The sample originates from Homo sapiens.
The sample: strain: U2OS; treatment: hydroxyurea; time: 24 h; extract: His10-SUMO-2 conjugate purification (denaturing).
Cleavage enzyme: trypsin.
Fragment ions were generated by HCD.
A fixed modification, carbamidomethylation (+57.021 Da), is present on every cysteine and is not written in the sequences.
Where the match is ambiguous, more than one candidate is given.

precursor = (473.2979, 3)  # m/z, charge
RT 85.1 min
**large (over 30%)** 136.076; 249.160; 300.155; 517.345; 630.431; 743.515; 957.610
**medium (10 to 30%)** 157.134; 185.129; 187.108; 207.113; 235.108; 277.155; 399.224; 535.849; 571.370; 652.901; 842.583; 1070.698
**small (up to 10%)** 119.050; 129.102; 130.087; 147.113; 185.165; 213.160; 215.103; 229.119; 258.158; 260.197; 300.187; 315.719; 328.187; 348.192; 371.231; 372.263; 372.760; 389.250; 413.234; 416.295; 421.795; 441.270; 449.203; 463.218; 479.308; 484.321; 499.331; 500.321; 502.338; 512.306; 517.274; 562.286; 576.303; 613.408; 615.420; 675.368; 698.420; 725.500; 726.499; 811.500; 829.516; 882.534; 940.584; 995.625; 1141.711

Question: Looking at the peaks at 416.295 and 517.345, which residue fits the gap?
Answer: The interval measures 101.050 and matches threonine (T), residue mass 101.048.

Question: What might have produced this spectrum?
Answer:
1. LYALDVLLTRLK (prob. 99%)

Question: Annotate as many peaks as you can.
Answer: 147.113 [y1], 260.197 [y2], 416.295 [y3], 517.345 [y4], 630.431 [y5], 315.719 [y5 2+], 743.515 [y6], 372.263 [y6 2+], 842.583 [y7], 421.795 [y7 2+], 957.610 [y8], 479.308 [y8 2+], 1070.698 [y9], 535.849 [y9 2+], 571.370 [y10 2+], 652.901 [y11 2+], 277.155 [b2], 348.192 [b3], 576.303 [b5], 675.368 [b6], 129.102 [y1-H2O], 130.087 [y1-NH3], 499.331 [y4-H2O], 500.321 [y4-NH3], 613.408 [y5-NH3], 725.500 [y6-H2O], 940.584 [y8-NH3], 249.160 [a2], 157.134 [int(AL-CO)], 185.129 [int(AL)], 185.165 [int(VL-CO)], 187.108 [int(DV-CO)], 207.113 [int(YA-CO)], 213.160 [int(VL)], 215.103 [int(DV)], 229.119 [int(LD)], 235.108 [int(YA)], 258.158 [int(TR)], 300.155 [int(ALD)], 328.187 [int(LDV)], 399.224 [int(ALDV)], 441.270 [int(LDVL)], 463.218 [int(YALD)], 484.321 [int(LLTR)], 136.076 [Imm-Y]

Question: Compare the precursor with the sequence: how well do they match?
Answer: Theoretical m/z 473.2974; mass error +1.0 ppm.

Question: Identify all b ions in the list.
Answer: b2, b3, b5 and b6.

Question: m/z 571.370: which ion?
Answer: The annotation at m/z 571.370 is y10 2+, which stands for the last 10 residues (ALDVLLTRLK), charge 2+.

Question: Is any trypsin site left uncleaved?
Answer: 1, located after R10.